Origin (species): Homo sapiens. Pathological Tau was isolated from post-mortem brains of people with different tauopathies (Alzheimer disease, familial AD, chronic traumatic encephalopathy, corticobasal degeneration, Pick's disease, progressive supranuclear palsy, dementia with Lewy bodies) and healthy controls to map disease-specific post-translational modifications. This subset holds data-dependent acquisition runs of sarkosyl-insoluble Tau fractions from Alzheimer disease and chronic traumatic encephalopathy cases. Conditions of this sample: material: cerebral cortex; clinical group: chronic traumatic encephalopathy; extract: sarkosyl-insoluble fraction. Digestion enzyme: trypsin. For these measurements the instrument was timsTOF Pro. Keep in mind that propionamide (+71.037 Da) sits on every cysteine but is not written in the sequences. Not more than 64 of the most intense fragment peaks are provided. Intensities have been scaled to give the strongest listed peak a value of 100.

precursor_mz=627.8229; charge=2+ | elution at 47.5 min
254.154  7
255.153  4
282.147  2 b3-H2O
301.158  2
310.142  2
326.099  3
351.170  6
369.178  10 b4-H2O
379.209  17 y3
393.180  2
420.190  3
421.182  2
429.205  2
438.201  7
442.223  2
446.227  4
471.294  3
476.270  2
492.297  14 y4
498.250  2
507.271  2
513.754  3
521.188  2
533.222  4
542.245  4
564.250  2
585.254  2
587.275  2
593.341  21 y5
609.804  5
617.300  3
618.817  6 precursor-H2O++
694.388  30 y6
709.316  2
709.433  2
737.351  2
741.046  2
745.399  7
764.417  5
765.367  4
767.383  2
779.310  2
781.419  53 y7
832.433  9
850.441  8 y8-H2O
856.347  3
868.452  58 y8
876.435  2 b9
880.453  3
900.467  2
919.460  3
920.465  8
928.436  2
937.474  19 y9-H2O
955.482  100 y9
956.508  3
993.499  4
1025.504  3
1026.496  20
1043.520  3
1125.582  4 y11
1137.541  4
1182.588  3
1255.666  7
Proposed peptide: EGISSSTTLGFR, very high
Chemical formula: C53H87N15O20
Calculated monoisotopic mass: 1253.6252 Da
Mass error: +4.8 ppm
Backbone bonds with an ion: 8 of 11
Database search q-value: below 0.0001
Source protein: Inositol-trisphosphate 3-kinase A (ITPKA, P23677)
Protein positions: 320-331
Observed mass: 1253.631 Da